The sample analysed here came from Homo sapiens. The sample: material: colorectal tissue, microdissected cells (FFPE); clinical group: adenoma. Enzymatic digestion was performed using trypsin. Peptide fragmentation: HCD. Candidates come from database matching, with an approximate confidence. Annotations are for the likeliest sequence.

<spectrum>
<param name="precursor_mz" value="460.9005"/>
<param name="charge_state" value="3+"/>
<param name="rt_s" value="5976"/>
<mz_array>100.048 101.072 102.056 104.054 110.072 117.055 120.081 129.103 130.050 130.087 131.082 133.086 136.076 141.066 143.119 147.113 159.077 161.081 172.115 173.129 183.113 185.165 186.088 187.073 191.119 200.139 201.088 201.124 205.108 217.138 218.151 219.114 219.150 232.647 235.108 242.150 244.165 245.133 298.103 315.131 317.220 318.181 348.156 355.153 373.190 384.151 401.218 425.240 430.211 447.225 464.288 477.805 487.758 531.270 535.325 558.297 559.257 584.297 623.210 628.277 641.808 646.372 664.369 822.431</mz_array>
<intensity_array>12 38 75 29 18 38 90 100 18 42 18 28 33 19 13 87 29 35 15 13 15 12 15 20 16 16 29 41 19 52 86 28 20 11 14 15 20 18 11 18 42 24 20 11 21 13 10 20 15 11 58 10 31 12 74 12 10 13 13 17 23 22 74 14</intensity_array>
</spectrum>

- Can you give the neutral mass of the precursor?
  Neutral mass = 3 × (m/z − 1.00728) = 1379.680 Da.

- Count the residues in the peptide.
  Residue count: 13.

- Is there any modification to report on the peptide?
  None.

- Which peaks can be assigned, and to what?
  {"147.113": "y1", "218.151": "y2", "317.220": "y3", "464.288": "y4", "232.647": "y4++", "535.325": "y5", "664.369": "y6", "822.431": "y8", "245.133": "b2", "373.190": "b3", "430.211": "b4", "559.257": "b5", "129.103": "y1-H2O", "130.087": "y1-NH3", "200.139": "y2-H2O", "201.124": "y2-NH3", "628.277": "b6-H2O", "217.138": "a2", "131.082": "SA-CO internal", "141.066": "SA-H2O internal", "159.077": "SA internal", "186.088": "QG internal", "187.073": "GE internal", "191.119": "AF-CO internal", "201.088": "AE internal", "219.114": "AF internal", "242.150": "LQ internal", "315.131": "QGE internal", "318.181": "AFV internal", "348.156": "EAF internal", "447.225": "EAFV internal", "101.072": "imm. Q", "102.056": "imm. E", "104.054": "imm. M", "120.081": "imm. F"}

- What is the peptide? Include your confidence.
  MLQGESAEAFVAK
Posterior probability: 0.99

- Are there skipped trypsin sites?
  None present.

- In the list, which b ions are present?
  b2, b3, b4 and b5.

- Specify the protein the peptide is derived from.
  U3 small nucleolar RNA-associated protein 6 homolog (UTP6, Q9NYH9), residues 576 to 588.

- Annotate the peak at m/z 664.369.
  It is y6 at m/z 664.369: the last 6 residues (EAFVAK), charge 1+.